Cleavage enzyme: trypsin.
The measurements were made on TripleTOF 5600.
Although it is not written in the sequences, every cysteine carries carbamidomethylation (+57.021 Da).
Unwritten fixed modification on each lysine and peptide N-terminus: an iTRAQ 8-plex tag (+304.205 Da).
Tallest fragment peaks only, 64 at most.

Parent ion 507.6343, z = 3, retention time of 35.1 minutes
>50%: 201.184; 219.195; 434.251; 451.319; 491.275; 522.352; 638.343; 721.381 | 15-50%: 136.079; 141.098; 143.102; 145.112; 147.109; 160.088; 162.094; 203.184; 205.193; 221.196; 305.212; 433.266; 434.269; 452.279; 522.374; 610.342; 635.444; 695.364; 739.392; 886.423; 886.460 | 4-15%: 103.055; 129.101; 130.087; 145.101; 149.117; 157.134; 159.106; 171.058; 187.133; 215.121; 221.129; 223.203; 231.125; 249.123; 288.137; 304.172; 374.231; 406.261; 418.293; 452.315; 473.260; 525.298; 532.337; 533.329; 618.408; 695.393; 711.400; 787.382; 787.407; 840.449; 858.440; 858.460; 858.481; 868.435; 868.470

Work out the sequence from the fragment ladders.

The 3+ precursor at m/z 507.6343 corresponds to a neutral mass of 1519.881 Da.

y series, read from the C-terminus, beginning at water plus a proton (19.018):
y1 451.319: +432.301 = K(+304.21)
y2 522.352: +71.033 = A
y3 635.444: +113.092 = L/I
What remains between the final y ion and the whole peptide (MH+)? 885.44 = unidentified residues

The b ladder begins at 1.007 (a proton) and is read from the N-terminus:
b1 434.251: +433.244 = E with the terminal +304.21
b2 491.275: +57.024 = G
b3 638.343: +147.068 = F
b4 739.392: +101.049 = T
b5 886.460: +147.068 = F
The last b ion falls 616.42 short of MH+ minus water, which corresponds to unidentified residues

Spectrum assigned to EGFTFLAK (calc. 1519.886 Da). Note that the steps do not separate L from I.

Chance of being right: 0.99
Ions assigned: 721.381 = b4-H2O; 451.319 = y1; 522.352 = y2; 491.275 = b2; 434.251 = b1; 638.343 = b3; 739.392 = b4; 305.212 = whole tag; 610.342 = a3; 886.460 = b5; 635.444 = y3; 858.460 = a5; 711.400 = a4; 221.129 = FT-CO internal; 868.435 = b5-H2O; 406.261 = a1; 473.260 = b2-H2O; 249.123 = FT internal; 618.408 = y3-NH3